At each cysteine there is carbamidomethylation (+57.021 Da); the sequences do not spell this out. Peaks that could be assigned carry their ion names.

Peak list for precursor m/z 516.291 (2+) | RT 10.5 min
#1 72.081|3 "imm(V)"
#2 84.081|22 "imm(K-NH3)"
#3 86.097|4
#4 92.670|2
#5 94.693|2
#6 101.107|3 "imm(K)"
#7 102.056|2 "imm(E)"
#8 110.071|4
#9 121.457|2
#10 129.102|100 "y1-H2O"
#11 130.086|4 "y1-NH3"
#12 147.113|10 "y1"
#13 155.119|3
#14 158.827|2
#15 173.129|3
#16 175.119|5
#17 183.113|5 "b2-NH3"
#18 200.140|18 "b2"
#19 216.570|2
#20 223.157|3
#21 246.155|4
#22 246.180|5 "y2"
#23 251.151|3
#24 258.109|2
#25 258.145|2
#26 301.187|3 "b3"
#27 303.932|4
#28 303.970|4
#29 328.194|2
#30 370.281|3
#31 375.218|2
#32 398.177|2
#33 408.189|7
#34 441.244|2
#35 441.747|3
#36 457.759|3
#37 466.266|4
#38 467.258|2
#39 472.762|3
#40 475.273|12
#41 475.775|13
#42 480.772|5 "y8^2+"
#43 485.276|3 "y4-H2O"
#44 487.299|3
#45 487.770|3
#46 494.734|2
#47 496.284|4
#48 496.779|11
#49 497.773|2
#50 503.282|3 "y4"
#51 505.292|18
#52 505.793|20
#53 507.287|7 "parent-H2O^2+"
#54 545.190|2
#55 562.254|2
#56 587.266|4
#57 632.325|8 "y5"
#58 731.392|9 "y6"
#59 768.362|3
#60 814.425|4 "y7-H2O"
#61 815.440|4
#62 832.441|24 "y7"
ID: AKTVEQEVK - 0.99
Modifications: none | Molecular formula: C44H78N12O16 | Share of listed intensity explained: 56% | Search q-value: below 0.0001 | Protein match: Triadin (Trdn, E9Q9K5) | Residues: 444-452 | Protein's organism: Mus musculus | Measured neutral mass: 1030.567 Da

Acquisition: Sample species: Mus musculus. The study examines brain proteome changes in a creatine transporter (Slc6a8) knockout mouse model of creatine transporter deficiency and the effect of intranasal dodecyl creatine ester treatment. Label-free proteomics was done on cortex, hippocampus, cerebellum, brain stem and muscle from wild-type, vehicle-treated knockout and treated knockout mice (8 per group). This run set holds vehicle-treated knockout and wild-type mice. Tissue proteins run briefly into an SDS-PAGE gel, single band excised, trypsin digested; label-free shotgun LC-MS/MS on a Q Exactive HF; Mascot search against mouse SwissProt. The digesting enzyme was trypsin. Fragmentation by HCD; spectra measured on Q Exactive HF.